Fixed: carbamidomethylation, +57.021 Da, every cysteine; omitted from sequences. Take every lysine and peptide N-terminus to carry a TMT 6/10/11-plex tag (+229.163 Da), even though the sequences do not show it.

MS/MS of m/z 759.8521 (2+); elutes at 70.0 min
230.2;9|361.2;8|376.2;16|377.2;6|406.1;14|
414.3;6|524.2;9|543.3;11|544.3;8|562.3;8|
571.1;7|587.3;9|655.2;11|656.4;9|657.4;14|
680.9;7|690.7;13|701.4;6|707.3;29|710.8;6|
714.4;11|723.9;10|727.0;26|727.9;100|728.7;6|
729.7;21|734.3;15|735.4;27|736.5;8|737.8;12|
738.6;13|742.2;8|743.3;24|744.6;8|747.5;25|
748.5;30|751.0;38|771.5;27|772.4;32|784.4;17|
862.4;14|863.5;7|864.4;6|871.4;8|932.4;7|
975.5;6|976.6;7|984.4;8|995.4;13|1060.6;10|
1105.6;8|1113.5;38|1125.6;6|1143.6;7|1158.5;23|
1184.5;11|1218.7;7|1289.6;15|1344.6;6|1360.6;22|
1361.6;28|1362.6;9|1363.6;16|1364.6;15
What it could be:
1. MYMESLEACR, 99%
Elemental formula: C60[13C]4H104N15[15N]O20S3
Theoretical neutral mass: 1517.6879 Da
Precursor mass error: +1.1 ppm
Bond coverage: 9 of 9
Measured neutral mass: 1517.690 Da
Order taken from the database: none
Assigned peaks: 361.2 [b1], 406.1 [y3], 524.2 [b2], 655.2 [b3], 735.4 [y6], 736.5 [y6 iso1], 751.0 [precursor-H2O²⁺], 784.4 [b4], 871.4 [b5], 984.4 [b6], 995.4 [y8], 1113.5 [b7], 1158.5 [y9], 1184.5 [b8], 1344.6 [b9]

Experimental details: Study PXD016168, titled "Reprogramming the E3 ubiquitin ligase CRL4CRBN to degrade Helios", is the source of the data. Origin (species): Homo sapiens. Digestion: trypsin. Data were collected with CID fragmentation on Orbitrap Fusion Lumos. Fragment masses are of low resolution, good to about 0.5 m/z.